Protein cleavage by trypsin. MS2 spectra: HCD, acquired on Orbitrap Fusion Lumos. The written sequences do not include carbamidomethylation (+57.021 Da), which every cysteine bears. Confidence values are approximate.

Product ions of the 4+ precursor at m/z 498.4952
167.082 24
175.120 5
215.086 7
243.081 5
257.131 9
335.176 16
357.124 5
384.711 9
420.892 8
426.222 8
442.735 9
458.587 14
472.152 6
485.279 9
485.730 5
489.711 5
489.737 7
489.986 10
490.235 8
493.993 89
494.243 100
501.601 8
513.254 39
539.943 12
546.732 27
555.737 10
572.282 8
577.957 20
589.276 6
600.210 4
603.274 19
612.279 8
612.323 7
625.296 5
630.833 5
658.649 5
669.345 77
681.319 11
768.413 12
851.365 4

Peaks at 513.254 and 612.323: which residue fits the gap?
The gap is 99.069, which matches valine (V), residue mass 99.068.

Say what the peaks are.
* 494.243 = p-NH3⁴⁺
* 493.993 = p-H2O⁴⁺
* 669.345 = y(6)
* 513.254 = y(4)
* 546.732 = b(9)-H2O²⁺
* 577.957 = y(15)³⁺
* 603.274 = b(10)-H2O²⁺
* 335.176 = y(6)²⁺
* 458.587 = y(12)³⁺
* 768.413 = y(7)
* 539.943 = y(14)³⁺
* 681.319 = b(12)-H2O²⁺
* 555.737 = b(9)²⁺
* 257.131 = y(4)²⁺
* 384.711 = y(7)²⁺
* 501.601 = y(13)³⁺
* 420.892 = y(11)³⁺
* 426.222 = y(3)
* 612.279 = b(10)²⁺
* 612.323 = y(5)
* 472.152 = b(4)-NH3
* 489.711 = b(8)-H2O²⁺
* 357.124 = b(3)-NH3
* 630.833 = y(11)²⁺
* 243.081 = b(2)-NH3
* 175.120 = y(1)
* 600.210 = b(5)-H2O

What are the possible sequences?
QMNDEIHQNLVGVSNHR
Chance of being right: 99%